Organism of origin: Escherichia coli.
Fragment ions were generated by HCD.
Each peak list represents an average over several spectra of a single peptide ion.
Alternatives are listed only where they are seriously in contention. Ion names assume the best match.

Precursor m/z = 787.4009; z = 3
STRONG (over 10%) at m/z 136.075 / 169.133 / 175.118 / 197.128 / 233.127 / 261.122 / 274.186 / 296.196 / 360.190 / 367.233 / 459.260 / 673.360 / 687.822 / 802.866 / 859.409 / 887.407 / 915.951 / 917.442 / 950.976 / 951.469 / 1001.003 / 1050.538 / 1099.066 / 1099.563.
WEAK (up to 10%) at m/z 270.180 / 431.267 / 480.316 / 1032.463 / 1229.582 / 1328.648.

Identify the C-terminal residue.
Arginine (R)

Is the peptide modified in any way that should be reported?
Yes, the peptide is modified: deamidation on N14.

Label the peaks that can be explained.
175.118 y_1+ +R | 274.186 y_2+ +V | 673.360 y_6+ | 1032.463 y_9+ +DEN[Deamidated] | 687.822 y_11++ +WR | 802.866 y_13++ +TE | 859.409 y_14++ +I | 915.951 y_15++ +L | 951.469 y_16++ +A | 1001.003 y_17++ +V | 1050.538 y_18++ +V | 1099.066 y_19++ +P | 261.122 b_2+ +YP | 360.190 b_3+ +V | 459.260 b_4+ +V | 233.127 a_2+ | 431.267 a_4+ | 169.133 PV-CO internal | 197.128 PV internal | 270.180 VVA internal | 296.196 PVV internal | 367.233 PVVA internal | 480.316 PVVAL internal | 136.075 immonium Y | 1099.563 y_19++ 13C

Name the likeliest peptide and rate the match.
YPVVALITEWRDEN[Deamidated]GNVEVR - 99%

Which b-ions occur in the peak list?
b2, b3 and b4.